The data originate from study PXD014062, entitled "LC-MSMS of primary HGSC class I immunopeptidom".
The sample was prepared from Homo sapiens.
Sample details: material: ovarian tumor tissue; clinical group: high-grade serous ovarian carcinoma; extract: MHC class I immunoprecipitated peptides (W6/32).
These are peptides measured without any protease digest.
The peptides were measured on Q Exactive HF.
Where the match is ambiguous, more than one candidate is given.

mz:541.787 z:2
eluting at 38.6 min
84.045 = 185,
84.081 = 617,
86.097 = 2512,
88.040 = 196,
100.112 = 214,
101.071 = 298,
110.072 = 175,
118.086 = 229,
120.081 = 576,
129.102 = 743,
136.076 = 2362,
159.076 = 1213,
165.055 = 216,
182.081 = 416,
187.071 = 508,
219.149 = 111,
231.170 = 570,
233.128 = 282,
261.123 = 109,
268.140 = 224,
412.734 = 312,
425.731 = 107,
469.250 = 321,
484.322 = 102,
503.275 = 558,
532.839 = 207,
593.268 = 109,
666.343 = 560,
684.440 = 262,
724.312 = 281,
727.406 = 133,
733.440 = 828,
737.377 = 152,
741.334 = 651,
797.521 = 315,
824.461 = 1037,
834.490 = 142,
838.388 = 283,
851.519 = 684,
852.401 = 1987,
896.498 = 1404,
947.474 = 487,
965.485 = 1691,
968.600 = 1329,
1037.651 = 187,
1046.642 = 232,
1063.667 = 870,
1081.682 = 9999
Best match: DAYSRMKLV (99%)
Intensity explained: 42%; Protein's organism: Homo sapiens; Observed mass: 1081.559 Da
Ion assignments: imm(K-17) at 84.081 | imm(L/I) at 86.097 | a1 at 88.040 | y1 at 118.086 | imm(Y) at 136.076 | a2 at 159.076 | b2 at 187.071 | y2 at 231.170 | int. SRMK at 503.275 | b5 at 593.268 | b6 at 724.312 | y6 at 733.440 | b7 at 852.401 | y7 at 896.498 | b8-18 at 947.474 | b8 at 965.485
Likely also present: QRLVTPRVL (2+), giving y4 at 484.322 | y6 at 684.440 | y7 at 797.521 | b7 at 851.519